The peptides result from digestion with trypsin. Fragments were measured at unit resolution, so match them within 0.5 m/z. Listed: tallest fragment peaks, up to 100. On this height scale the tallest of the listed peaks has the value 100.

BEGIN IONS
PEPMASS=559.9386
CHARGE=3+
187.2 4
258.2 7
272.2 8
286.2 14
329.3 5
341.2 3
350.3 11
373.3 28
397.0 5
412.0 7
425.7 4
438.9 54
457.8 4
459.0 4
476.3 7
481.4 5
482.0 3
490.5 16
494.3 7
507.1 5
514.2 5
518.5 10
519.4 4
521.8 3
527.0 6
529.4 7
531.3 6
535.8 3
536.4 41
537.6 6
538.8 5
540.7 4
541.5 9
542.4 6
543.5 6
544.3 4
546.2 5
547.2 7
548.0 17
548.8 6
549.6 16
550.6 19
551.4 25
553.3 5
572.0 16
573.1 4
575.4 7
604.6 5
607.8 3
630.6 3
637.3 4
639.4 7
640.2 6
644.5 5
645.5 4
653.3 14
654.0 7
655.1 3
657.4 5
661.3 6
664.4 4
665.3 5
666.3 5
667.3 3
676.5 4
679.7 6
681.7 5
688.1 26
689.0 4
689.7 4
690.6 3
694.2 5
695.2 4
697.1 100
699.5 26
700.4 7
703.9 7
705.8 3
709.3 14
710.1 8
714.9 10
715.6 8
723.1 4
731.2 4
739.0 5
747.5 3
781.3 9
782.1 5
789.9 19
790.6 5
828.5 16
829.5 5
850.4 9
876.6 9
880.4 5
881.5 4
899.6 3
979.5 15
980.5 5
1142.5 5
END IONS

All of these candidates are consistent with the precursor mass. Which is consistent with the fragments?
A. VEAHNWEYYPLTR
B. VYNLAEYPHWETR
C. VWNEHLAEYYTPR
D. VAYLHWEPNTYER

C (VWNEHLAEYYTPR). b and y ions that find a matching peak: 4 for A, 6 for B, 24 for C and 5 for D.

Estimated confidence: 99%
Annotated peaks:
272.2: y2
373.3: y3
536.4: y4
699.5: y5
350.3: y5^2+
828.5: y6
899.6: y7
575.4: y9^2+
697.1: y11^2+
789.9: y12^2+
286.2: b2
666.3: b5
850.4: b7
979.5: b8
490.5: b8^2+
572.0: b9^2+
653.3: b10^2+
703.9: b11^2+
688.1: y11-H2O^2+
258.2: a2
537.6: y4 iso1
700.4: y5 iso1
829.5: y6 iso1
980.5: b8 iso1